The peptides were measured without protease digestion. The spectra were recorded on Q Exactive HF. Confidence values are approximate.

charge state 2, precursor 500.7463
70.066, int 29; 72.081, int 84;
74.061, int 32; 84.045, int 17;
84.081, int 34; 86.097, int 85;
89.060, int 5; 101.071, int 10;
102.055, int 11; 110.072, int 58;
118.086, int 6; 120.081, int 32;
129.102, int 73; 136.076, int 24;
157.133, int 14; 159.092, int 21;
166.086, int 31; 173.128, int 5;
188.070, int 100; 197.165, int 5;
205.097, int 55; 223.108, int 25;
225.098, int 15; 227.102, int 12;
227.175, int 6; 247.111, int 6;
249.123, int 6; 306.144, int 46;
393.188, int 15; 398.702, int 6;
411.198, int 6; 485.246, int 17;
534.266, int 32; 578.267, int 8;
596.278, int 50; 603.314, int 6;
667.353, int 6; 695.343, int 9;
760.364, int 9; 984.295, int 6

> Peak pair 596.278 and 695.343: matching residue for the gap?
A residue mass of 99.068, that of valine (V), matches the observed gap of 99.065.

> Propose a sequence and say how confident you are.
{"HSSVGQVTW": "secure, 99%"}

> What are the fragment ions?
y1 205.097
y2 306.144
b2 225.098
b4 411.198
b6 596.278
b7 695.343
b8(2+) 398.702
b4-18 393.188
b6-18 578.267
a7 667.353
imm(V) 72.081
imm(T) 74.061
imm(Q-17) 84.045
imm(Q) 101.071
imm(H) 110.072
imm(W) 159.092

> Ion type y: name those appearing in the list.
y1 and y2.